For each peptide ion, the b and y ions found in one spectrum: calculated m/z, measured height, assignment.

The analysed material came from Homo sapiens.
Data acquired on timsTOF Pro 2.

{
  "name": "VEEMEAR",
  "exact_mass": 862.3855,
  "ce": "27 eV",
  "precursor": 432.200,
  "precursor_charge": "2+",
  "peak_list": [[764.324,89,"y6"],[635.282,100,"y5"],[506.239,39,"y4"],[489.201,5,"b4"],[375.199,44,"y3"],[358.161,14,"b3"],[246.156,7,"y2"],[229.118,40,"b2"]]
}

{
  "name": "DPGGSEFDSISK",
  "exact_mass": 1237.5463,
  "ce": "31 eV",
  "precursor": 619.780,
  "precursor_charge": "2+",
  "peak_list": [[1026.474,98,"y10"],[1005.416,17,"b10"],[969.452,20,"y9"],[912.431,67,"y8"],[892.332,52,"b9"],[825.399,70,"y7"],[805.300,44,"b8"],[696.356,100,"y6"],[690.273,82,"b7"],[549.288,73,"y5"],[543.205,74,"b6"],[434.261,76,"y4"],[414.162,85,"b5"],[347.229,62,"y3"],[327.130,33,"b4"],[270.108,67,"b3"],[234.145,52,"y2"],[213.087,50,"b2"]]
}

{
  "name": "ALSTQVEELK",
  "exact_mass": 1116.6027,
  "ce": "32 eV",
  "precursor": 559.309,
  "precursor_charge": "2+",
  "peak_list": [[933.489,100,"y8"],[846.457,29,"y7"],[745.409,77,"y6"],[729.378,70,"b7"],[617.350,45,"y5"],[518.282,32,"y4"],[501.267,55,"b5"],[389.239,45,"y3"]]
}

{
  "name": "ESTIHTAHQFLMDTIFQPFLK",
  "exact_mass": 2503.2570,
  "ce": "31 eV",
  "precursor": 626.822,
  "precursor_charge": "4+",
  "peak_list": [[1265.627,39,"b11"],[892.529,63,"y7"],[779.445,65,"y6"],[756.351,97,"b13^2"],[740.357,42,"b7"],[633.317,85,"b11^2"],[576.775,16,"b10^2"],[568.273,45,"b5"],[504.318,82,"y4"],[503.241,68,"b9^2"],[446.768,100,"y7^2"]]
}

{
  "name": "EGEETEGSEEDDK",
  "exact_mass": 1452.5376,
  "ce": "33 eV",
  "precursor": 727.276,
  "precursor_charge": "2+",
  "peak_list": [[1138.438,24,"y10"],[1009.396,39,"y9"],[948.343,6,"b9"],[908.348,78,"y8"],[819.300,18,"b8"],[779.305,100,"y7"],[732.268,32,"b7"],[722.284,89,"y6"],[675.247,22,"b6"],[635.252,25,"y5"],[546.204,41,"b5"],[506.209,15,"y4"],[445.157,56,"b4"],[377.167,19,"y3"],[316.114,65,"b3"],[262.140,28,"y2"]]
}

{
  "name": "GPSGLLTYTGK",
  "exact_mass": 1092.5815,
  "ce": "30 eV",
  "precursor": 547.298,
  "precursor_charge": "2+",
  "peak_list": [[939.515,57,"y9"],[852.483,11,"y8"],[795.461,44,"y7"],[682.377,59,"y6"],[569.293,76,"y5"],[525.303,41,"b6"],[468.245,100,"y4"],[412.219,70,"b5"],[305.182,66,"y3"],[299.135,49,"b4"]]
}

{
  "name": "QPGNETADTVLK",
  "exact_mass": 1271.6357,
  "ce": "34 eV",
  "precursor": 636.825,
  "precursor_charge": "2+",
  "peak_list": [[1144.584,3,"y11"],[1126.537,6,"b11"],[1047.532,12,"y10"],[1013.453,5,"b10"],[990.510,9,"y9"],[914.385,6,"b9"],[876.467,61,"y8"],[813.337,9,"b8"],[747.425,85,"y7"],[698.310,8,"b7"],[646.377,100,"y6"],[627.273,5,"b6"],[575.340,45,"y5"],[526.226,2,"b5"],[460.313,46,"y4"],[397.183,11,"b4"],[359.265,37,"y3"],[283.140,6,"b3"],[260.197,34,"y2"]]
}

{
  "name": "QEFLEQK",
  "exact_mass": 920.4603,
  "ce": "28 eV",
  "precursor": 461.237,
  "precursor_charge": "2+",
  "peak_list": [[793.409,15,"y6"],[775.362,36,"b6"],[664.366,100,"y5"],[647.304,7,"b5"],[518.261,25,"b4"],[517.298,83,"y4"],[405.177,35,"b3"],[404.214,49,"y3"],[275.171,43,"y2"],[258.108,17,"b2"]]
}

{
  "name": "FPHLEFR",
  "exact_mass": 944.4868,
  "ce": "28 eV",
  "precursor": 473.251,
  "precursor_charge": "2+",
  "peak_list": [[798.426,20,"y6"],[701.373,59,"y5"],[624.314,10,"b5"],[564.314,100,"y4"],[495.271,9,"b4"],[451.230,22,"y3"],[382.187,8,"b3"],[322.187,38,"y2"],[245.128,6,"b2"]]
}

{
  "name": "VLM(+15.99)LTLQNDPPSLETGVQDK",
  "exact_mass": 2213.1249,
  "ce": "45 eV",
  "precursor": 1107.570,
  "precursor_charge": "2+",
  "peak_list": [[1399.670,14,"y13"],[1285.627,37,"y12"],[1170.600,15,"y11"],[1141.592,27,"b10"],[1044.539,69,"b9"],[976.495,14,"y9"],[929.512,32,"b8"],[889.463,29,"y8"],[815.470,64,"b7"],[776.378,51,"y7"],[687.411,74,"b6"],[647.336,66,"y6"],[574.327,100,"b5"],[546.288,56,"y5"],[489.267,90,"y4"],[473.279,36,"b4"],[390.198,90,"y3"],[360.195,51,"b3"],[262.140,90,"y2"]]
}